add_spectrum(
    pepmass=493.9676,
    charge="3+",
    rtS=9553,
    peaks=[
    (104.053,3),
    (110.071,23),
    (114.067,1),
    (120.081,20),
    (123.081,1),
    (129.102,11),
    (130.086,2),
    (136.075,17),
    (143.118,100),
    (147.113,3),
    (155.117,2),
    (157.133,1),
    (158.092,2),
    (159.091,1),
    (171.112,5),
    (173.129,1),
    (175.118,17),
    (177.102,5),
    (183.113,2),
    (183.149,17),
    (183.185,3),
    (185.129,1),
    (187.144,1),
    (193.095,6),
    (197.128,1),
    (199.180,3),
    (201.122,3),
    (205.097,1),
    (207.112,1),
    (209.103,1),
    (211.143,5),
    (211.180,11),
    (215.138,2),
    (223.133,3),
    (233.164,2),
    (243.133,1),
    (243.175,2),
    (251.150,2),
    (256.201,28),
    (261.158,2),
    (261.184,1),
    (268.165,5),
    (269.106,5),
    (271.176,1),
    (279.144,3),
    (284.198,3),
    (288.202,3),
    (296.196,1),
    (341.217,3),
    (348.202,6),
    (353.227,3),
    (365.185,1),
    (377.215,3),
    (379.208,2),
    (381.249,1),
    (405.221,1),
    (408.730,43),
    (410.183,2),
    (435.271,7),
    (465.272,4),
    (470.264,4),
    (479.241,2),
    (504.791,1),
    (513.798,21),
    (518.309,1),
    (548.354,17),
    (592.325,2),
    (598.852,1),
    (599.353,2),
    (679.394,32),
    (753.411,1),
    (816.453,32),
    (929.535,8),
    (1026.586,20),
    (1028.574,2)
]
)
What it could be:
1) [Carbamidomethyl]-LIGLPIHMLFLR (0.90)
Error: +1.0 ppm; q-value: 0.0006; Protein match: Uncharacterized protein (2310061I04Rik, Q3UM69); Position in protein: 256-267; Protein's organism: Mus musculus; Neutral mass: 1478.881 Da; Residues whose order the peaks leave open: none
Annotation: 175.118: y1; 288.202: y2; 435.271: y3; 548.354: y4; 679.394: y5; 816.453: y6; 408.730: y6^2; 929.535: y7; 465.272: y7^2; 1026.586: y8; 513.798: y8^2; 598.852: y10^2; 171.112: b1; 284.198: b2; 341.217: b3; 158.092: y1-17; 271.176: y2-17; 143.118: a1; 256.201: a2; 183.149: int. LP-28; 211.143: int. LP; 233.164: int. LF-28; 251.150: int. IH; 261.158: int. LF; 268.165: int. GLP; 269.106: int. HM; 348.202: int. PIH; 381.249: int. IGLP; 479.241: int. PIHM; 592.325: int. PIHML; 104.053: immonium M; 110.071: immonium H; 120.081: immonium F; 599.353: y10^2 iso1

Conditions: Sample source (organism): Mus musculus. Peptides were produced with trypsin as the protease. Which instrument and fragmentation? Q Exactive Plus and HCD.